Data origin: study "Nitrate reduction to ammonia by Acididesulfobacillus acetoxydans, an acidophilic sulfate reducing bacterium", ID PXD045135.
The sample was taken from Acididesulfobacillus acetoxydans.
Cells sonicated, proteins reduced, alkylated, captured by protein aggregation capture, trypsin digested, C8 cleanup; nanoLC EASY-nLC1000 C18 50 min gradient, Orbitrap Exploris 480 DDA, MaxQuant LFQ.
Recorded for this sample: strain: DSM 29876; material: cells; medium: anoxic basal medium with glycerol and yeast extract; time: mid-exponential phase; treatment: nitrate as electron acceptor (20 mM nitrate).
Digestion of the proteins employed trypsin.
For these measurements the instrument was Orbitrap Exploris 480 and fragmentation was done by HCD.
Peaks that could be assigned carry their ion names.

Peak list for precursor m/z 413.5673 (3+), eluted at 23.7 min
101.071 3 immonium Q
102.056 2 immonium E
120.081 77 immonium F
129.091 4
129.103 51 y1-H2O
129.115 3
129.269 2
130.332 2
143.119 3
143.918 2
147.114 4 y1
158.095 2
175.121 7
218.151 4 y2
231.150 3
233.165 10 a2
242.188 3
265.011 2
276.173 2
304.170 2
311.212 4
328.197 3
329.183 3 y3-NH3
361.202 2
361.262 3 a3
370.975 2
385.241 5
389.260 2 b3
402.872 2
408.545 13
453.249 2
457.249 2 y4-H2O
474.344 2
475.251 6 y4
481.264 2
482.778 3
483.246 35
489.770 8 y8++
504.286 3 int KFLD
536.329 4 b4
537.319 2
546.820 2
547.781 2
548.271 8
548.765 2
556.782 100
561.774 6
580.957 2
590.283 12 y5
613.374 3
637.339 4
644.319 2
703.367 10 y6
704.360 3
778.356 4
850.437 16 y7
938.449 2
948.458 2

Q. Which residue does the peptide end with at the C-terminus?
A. Lysine, K.

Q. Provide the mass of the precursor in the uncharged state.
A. Result 1237.680 Da; calc: (m/z − 1.00728) × 3.

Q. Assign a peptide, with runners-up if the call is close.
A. {"FLKFLDEQAK": "very high, 99%"}